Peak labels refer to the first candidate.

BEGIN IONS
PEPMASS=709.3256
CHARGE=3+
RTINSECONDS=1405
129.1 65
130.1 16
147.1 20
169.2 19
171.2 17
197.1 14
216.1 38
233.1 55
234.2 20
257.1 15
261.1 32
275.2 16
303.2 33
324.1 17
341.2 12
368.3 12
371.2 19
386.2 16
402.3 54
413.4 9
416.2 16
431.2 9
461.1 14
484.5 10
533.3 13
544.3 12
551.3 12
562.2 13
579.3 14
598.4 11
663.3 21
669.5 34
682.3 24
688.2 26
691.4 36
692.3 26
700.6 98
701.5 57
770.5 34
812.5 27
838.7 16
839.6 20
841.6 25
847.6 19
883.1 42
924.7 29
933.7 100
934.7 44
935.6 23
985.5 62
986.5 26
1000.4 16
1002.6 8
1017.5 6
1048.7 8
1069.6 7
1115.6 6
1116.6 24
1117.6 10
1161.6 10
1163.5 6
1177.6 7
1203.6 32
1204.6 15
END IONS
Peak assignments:
129.1,y1-H2O
147.1,y1
233.1,a2
261.1,b2
371.2,y3
413.4,y7^2+
484.5,y12^3+ or y4
533.3,a5
544.3,b5-NH3
598.4,y5
847.6,y14^2+
883.1,y15^2+
933.7,y16^2+
1069.6,y9
Sequences that fit:
1) M[+15.9949]LTAQDMSYDEARNLHSK (confidence 0.99)
Mods: oxidation on M1
Matched intensity: 27%
Bond coverage: 8 of 17
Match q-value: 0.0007
Protein match: Spectrin beta chain, non-erythrocytic 1 (Sptbn1, Q62261)
Organism: Mus musculus
Neutral mass: 2124.955 Da
Stretches of unproven order: M1-L2, Q5-Y9, D10-E11, A12-R13, N14-L15, H16-S17

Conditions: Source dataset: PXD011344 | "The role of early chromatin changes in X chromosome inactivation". Organism: Mus musculus. Recorded for this sample: strain: TX1072 female embryonic stem cell line or derived clone; material: embryonic stem cell nuclear extract; extract: anti-FLAG immunoprecipitation, on-bead digest. Protease used: trypsin. Fragment spectra were generated by HCD and measured on Orbitrap Fusion. MS2 resolution: low (0.5 m/z tolerance).